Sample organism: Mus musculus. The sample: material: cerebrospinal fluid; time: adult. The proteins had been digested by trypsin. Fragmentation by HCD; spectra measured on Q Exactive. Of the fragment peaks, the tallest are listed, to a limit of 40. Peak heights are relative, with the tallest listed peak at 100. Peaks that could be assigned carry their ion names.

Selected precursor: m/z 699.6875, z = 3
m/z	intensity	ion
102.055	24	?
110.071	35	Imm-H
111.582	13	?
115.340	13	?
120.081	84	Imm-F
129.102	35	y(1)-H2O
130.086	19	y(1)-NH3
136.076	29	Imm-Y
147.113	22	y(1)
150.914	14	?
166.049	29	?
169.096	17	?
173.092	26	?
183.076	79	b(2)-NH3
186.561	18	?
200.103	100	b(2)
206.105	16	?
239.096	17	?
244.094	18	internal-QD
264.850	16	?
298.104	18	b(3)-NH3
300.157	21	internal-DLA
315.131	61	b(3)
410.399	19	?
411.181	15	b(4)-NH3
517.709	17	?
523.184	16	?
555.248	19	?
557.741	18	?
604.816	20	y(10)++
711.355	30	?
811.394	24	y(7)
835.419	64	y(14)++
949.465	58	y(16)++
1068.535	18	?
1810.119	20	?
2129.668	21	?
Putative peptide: AQDLALNYHFLTPFTSMK
How sure: probable, 90%
Also possible: -
Formula: C97H145N23O27S | Monoisotopic mass: 2096.0401 Da | Error: +0.3 ppm | Intensity explained: 65% | Bond coverage: 6 of 17 | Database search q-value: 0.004 | Protein's organism: Mus musculus | Observed mass: 2096.041 Da